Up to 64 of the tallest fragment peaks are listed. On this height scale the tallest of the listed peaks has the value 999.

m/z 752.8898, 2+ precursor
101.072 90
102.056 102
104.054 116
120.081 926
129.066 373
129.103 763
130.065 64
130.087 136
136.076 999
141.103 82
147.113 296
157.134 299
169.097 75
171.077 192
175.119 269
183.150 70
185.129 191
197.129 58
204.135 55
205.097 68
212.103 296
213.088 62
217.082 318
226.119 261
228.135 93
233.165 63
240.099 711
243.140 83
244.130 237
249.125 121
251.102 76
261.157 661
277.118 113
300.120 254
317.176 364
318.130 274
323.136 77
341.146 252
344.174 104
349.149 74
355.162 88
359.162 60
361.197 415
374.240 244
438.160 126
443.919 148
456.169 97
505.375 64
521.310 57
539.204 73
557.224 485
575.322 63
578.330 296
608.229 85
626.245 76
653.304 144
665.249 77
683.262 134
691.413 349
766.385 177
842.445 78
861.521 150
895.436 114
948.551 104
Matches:
1. [-17.0265]-QQTDTSGILGFINK [0.99]
Modified residues: cyclisation to pyroglutamate on the N-terminus
Calculated monoisotopic mass: 1503.7569 Da
Mass error: +5.4 ppm
Intensity explained: 57%
Cleavages seen: 11 of 13
Protein match: PPM-type phosphatase domain-containing protein (HMPREF9195_01936, A0AA87TEH6)
Residues: 137-150
Precursor neutral mass: 1503.765 Da
Residues the ladder does not order: Q1-Q2, G7-I8
Assigned peaks: y1 = 147.11, y2 = 261.16, y3 = 374.24, y4 = 521.31, y5 = 578.33, y6 = 691.41, y8 = 861.52, y9 = 948.55, b2 = 240.10, b3 = 341.15, b4 = 456.17, b5 = 557.22, y1-H2O = 129.10, y1-NH3 = 130.09, y2-NH3 = 244.13, b3-H2O = 323.14, b4-H2O = 438.16, b5-H2O = 539.20, b6-H2O = 626.25, b7-H2O = 683.26, a2 = 212.10, GF internal = 205.10, TD internal = 217.08, IN internal = 228.14, TDT-H2O internal = 300.12, TDT internal = 318.13, imm Q = 101.07, imm F = 120.08
Another precursor seems to contribute: AILKDDWPAADYEIYEWR, 3+, precursor 752.03. Ions: y1 = 175.12, b2 = 185.13, y2 = 361.20, y4 = 653.30, y5 = 766.39, b7 = 842.45, y6 = 895.44

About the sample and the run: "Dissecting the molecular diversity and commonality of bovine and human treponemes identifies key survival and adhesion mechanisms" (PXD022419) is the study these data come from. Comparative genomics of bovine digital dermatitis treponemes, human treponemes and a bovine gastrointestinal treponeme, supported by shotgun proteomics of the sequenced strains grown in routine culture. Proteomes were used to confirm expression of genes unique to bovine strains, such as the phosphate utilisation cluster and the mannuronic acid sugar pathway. The sample: material: cell pellet. Digestion was done with trypsin. Instrument used: Q Exactive.